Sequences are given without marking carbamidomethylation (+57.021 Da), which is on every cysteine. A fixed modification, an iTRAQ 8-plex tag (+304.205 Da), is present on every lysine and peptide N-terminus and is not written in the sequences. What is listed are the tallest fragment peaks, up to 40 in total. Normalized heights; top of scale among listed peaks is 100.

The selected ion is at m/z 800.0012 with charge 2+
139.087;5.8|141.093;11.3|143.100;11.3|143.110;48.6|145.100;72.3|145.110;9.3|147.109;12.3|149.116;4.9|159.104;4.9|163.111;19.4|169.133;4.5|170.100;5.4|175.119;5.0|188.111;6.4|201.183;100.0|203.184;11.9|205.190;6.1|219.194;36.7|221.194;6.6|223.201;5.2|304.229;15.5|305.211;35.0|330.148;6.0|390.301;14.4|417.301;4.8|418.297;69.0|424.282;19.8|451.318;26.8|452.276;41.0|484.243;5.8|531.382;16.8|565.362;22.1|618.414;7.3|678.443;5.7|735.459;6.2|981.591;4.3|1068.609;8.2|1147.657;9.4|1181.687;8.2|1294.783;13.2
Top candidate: IISTTTLNK
Estimated confidence: 0.99
Modifications: only the fixed ones
Formula: C57[13C]14H127N17[15N]2O21
Explained intensity: 29%
Bonds covered: 6 of 8
Ion assignments: 305.211: intact tag, 390.301: a1, 418.297: b1, 451.318: y1, 531.382: b2, 565.362: y2, 618.414: b3, 678.443: y3, 981.591: y6, 1068.609: y7

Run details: Sample source (organism): Homo sapiens. Recorded for this sample: material: uterosacral ligament connective tissue. The digesting enzyme was trypsin. Instrument for these spectra: Q Exactive.